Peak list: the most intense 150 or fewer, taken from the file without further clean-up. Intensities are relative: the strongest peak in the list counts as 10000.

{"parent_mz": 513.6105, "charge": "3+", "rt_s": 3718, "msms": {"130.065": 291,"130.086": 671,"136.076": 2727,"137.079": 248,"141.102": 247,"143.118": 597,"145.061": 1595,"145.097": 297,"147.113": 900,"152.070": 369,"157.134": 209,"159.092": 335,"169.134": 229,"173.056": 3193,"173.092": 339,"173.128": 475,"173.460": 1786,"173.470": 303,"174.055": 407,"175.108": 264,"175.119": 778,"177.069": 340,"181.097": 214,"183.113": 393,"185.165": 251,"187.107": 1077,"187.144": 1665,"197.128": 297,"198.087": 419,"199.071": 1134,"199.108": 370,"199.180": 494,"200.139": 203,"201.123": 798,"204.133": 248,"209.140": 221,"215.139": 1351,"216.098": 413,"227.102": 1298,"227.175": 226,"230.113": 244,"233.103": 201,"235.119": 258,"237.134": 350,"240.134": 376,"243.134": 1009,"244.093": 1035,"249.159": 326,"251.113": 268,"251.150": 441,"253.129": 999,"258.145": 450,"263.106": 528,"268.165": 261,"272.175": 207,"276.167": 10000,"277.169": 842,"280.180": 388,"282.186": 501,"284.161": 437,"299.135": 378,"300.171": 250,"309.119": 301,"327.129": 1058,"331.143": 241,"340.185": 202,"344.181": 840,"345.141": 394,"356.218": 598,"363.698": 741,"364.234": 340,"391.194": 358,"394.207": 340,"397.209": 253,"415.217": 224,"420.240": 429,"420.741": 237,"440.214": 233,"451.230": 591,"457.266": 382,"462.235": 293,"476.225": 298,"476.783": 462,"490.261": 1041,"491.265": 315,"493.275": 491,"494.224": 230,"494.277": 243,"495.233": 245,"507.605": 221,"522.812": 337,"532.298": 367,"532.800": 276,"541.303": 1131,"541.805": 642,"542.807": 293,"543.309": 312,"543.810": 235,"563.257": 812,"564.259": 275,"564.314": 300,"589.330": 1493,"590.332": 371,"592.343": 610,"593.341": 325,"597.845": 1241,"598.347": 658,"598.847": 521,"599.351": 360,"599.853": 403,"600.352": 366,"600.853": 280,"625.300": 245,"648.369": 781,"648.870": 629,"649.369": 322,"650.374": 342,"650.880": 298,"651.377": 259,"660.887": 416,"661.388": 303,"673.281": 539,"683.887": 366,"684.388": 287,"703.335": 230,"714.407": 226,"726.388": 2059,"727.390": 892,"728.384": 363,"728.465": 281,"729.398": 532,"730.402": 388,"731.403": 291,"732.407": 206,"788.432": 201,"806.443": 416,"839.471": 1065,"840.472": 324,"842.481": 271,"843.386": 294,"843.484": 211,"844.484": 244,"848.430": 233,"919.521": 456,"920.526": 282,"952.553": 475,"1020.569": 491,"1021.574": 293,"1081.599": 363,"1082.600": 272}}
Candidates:
- N(+0.98)GATLEILHVVDTR [98%]
Chemical formula: C66H111N19O23
Calculated mass: 1537.8100 Da
Share of listed intensity explained: 56%
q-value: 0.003
Neutral mass: 1537.810 Da
Ion assignments:
m/z 175.12: y1 +R
m/z 276.17: y2 +T
m/z 391.19: y3 +D
m/z 490.26: y4 +V
m/z 589.33: y5 +V
m/z 726.39: y6 +H
m/z 363.70: y6(2+)
m/z 839.47: y7 +L
m/z 420.24: y7(2+)
m/z 952.55: y8 +I
m/z 476.78: y8(2+)
m/z 1081.60: y9 +E
m/z 541.30: y9(2+)
m/z 597.85: y10(2+) +L
m/z 648.37: y11(2+) +T
m/z 683.89: y12(2+) +A
m/z 173.06: b2 +N(+0.98)G
m/z 244.09: b3 +A
m/z 345.14: b4 +T
m/z 532.30: y9-H2O(2+)
m/z 327.13: b4-H2O
m/z 440.21: b5-H2O
m/z 145.06: a2
m/z 216.10: a3
m/z 507.61: precursor-H2O(3+)
m/z 145.10: int AT-CO
m/z 173.09: int AT
m/z 187.14: int TL-CO
m/z 197.13: int TL-H2O
m/z 199.18: int IL-CO
m/z 209.14: int HV-CO
m/z 215.14: int TL
m/z 227.18: int IL
m/z 230.11: int GAT
m/z 237.13: int HV
m/z 243.13: int LE
m/z 251.15: int LH
m/z 344.18: int TLE
m/z 356.22: int LEI
m/z 364.23: int ILH
m/z 415.22: int ATLE
m/z 451.23: int HVVD
m/z 457.27: int TLEI
m/z 493.28: int EILH
m/z 277.17: y2 13C
m/z 420.74: y7(2+) 13C
m/z 491.27: y4 13C
m/z 494.28: int EILH 13C
m/z 532.80: y9-H2O(2+) 13C
m/z 541.81: y9(2+) 13C
m/z 590.33: y5 13C
m/z 598.35: y10(2+) 13C
m/z 598.85: y10(2+) 13C2
m/z 599.35: y10(2+) 13C3
m/z 648.87: y11(2+) 13C
m/z 649.37: y11(2+) 13C2
m/z 684.39: y12(2+) 13C
m/z 727.39: y6 13C
m/z 840.47: y7 13C
m/z 1082.60: y9 13C

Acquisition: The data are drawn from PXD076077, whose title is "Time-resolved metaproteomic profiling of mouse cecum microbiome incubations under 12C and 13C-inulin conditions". Proteolytic enzyme: trypsin. Fragment spectra were generated by HCD and measured on Orbitrap Fusion.